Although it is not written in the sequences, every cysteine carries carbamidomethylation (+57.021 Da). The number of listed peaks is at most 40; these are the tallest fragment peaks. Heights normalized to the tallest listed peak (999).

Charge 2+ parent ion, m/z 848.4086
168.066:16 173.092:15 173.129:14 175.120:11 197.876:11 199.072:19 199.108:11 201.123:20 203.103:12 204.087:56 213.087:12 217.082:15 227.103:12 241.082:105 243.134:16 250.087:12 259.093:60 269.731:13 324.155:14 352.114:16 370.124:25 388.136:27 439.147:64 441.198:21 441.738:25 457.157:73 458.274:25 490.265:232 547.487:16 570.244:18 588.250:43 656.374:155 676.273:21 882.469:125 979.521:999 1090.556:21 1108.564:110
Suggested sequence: EEESLEPPEPTPSVR
Probability correct: 99%
Elemental formula: C72H114N18O29; Monoisotopic mass: 1694.7999 Da; Error: +1.6 ppm; Intensity explained: 88%; Backbone bonds with an ion: 8 of 14; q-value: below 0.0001; Taxon: Mus musculus; Precursor neutral mass: 1694.803 Da
Identified fragments: y1 = 175.120; y4 = 458.274; y6 = 656.374; y8 = 882.469; y8²⁺ = 441.738; y9 = 979.521; y9²⁺ = 490.265; y10 = 1108.564; b2 = 259.093; b3 = 388.136; b5 = 588.250; y10-H2O = 1090.556; b2-H2O = 241.082; b3-H2O = 370.124; b4-H2O = 457.157; b5-H2O = 570.244; int SL-CO = 173.129; int ES-H2O = 199.072; int PT = 199.108; int SL = 201.123; int ES = 217.082; int EP = 227.103; int LE = 243.134; int EPP = 324.155

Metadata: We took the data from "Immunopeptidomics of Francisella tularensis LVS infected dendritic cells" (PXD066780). The analysis was done without digesting the sample with a protease. The mass spectrometer used for acquisition was Q Exactive.